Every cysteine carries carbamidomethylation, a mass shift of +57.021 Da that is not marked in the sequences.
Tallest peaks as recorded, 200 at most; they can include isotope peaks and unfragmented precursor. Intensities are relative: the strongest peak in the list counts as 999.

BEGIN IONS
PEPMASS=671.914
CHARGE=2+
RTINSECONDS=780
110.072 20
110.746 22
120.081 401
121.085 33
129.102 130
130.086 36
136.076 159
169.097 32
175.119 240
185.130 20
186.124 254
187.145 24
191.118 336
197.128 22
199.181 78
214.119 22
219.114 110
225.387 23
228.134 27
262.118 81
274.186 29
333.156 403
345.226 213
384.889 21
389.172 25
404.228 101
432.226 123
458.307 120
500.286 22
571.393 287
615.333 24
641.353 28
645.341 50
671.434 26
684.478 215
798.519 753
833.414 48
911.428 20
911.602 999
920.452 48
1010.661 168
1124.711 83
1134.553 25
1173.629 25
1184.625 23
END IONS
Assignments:
175.119,y1 +R
274.186,y2 +V
345.226,y3 +A
458.307,y4 +I
571.393,y5 +L
684.478,y6 +I
798.519,y7 +N
911.602,y8 +L
1010.661,y9 +V
1124.711,y10 +N
219.114,b2 +AF
333.156,b3 +N
432.226,b4 +V
191.118,a2
404.228,a4
185.130,internal-IA
186.124,internal-NV-28
214.119,internal-NV
228.134,internal-LN
262.118,internal-FN
120.081,immonium F
121.085,immonium F iso1
Possible sequences: {"AFNVLNILIAVR": "99%"}
PTMs: none; Molecular formula: C63H107N17O15; Bonds covered: 10 of 11; Observed mass: 1341.813 Da

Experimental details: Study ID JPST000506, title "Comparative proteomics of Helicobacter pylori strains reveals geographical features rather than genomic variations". Sample conditions: organism: Helicobacter pylori. For digestion, trypsin was used.